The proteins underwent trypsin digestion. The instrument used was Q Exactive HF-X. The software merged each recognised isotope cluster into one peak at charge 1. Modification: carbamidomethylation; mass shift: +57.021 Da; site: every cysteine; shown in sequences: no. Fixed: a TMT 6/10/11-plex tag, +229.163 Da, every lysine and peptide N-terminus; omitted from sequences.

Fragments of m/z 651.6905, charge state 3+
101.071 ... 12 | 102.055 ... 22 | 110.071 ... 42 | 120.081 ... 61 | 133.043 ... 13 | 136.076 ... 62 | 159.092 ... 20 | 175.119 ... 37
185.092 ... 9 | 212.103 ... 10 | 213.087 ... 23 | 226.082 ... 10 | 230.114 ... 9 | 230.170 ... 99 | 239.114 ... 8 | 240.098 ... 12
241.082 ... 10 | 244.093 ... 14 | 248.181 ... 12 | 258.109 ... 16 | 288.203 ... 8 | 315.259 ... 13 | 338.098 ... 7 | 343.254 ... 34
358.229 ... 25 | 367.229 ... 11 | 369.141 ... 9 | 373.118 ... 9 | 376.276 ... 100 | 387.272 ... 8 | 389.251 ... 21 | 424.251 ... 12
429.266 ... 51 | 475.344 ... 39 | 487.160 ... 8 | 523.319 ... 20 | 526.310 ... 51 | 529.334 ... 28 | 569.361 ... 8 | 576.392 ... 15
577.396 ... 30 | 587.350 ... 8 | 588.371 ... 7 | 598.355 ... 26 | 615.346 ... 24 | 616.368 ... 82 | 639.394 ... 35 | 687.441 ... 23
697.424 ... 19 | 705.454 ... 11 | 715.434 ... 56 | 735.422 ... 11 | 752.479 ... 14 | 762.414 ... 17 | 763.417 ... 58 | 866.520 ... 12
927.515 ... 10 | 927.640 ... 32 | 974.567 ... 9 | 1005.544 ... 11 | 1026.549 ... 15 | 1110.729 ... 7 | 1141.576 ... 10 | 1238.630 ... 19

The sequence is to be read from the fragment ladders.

A neutral mass of 1952.050 Da follows from the precursor at m/z 651.6905 with charge 3+.

Starting from water plus a proton (19.018), the y series reads from the C-terminus:
y1 175.119: +156.101 = R
y2 288.203: +113.084 = L/I
y3 389.251: +101.048 = T
y4 526.310: +137.059 = H
y5 639.394: +113.084 = L/I
y6 752.479: +113.085 = L/I
y7 866.520: +114.041 = N
y8 1026.549: +160.029 = C(+57.02)
y9 1141.576: +115.027 = D
y10 1238.630: +97.054 = P
Intact peptide (MH+) less the final y ion: 714.43 = an unresolved gap

b series read N-terminus first; origin at a proton (1.007):
b1 343.254: +342.247 = L/I with the terminal +229.16
b2 529.334: +186.080 = W
b3 616.368: +87.034 = S
b4 715.434: +99.066 = V
b6 927.515: +212.081 = possibly D + P (order not shown)

It matches LWSVPDCNLLHTLR, which is 1952.050 Da by calculation. The steps do not tell L from I, so the letters chosen there are not shown by the ladders.

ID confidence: 0.99
Assigned peaks:
  175.119 y1
  288.203 y2
  389.251 y3
  526.310 y4
  639.394 y5
  752.479 y6
  866.520 y7
  1026.549 y8
  1141.576 y9
  1238.630 y10
  343.254 b1
  529.334 b2
  616.368 b3
  715.434 b4
  927.515 b6
  598.355 b3-H2O
  697.424 b4-H2O
  315.259 a1
  588.371 a3
  687.441 a4
  373.118 PDC internal
  487.160 PDCN internal
  110.071 H immonium
  133.043 C(cam) immonium
  159.092 W immonium
  230.170 tag ion